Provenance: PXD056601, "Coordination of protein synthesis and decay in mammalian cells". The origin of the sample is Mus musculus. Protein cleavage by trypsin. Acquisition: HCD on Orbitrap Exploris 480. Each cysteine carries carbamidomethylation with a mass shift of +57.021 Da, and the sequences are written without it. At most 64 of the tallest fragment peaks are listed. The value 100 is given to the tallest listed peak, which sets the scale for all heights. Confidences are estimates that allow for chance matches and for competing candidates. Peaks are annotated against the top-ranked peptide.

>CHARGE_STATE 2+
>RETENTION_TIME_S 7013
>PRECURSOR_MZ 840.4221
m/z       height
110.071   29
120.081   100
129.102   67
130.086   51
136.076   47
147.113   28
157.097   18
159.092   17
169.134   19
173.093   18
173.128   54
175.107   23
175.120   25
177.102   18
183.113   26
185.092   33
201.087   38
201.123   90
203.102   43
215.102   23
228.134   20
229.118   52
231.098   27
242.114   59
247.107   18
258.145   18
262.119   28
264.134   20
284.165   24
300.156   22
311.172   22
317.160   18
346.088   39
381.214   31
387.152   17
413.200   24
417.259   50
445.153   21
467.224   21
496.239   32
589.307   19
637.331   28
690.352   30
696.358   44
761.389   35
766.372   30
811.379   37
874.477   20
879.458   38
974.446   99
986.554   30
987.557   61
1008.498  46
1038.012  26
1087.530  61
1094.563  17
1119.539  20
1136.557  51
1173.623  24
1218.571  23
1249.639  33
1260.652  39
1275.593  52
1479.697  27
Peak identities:
136.076	immonium Y
173.128	a2
175.120	y1
183.113	b2-H2O
201.123	b2
300.156	internal-EAV
413.200	b4-H2O
467.224	y3
496.239	y8-NH3²⁺
637.331	y5
766.372	y6
879.458	y7
1008.498	y8
1119.539	y9-NH3
1136.557	y9
1249.639	y10
Best candidate: SLTELQELEAVYER [strong]
Theoretical neutral mass: 1678.8414 Da
Cleavages seen: 9 of 13
Precursor neutral mass: 1678.830 Da
Order taken from the database: S1-L2, T3-E4, A10-V11, Y12-E13
Looks chimeric with: TTGFGMIYDSLDYAK [z=2] - y1 147.113, b2 203.102, y3 381.214, y6 696.358, y7 811.379, y8 974.446, y9 1087.530, y10 1218.571, y11 1275.593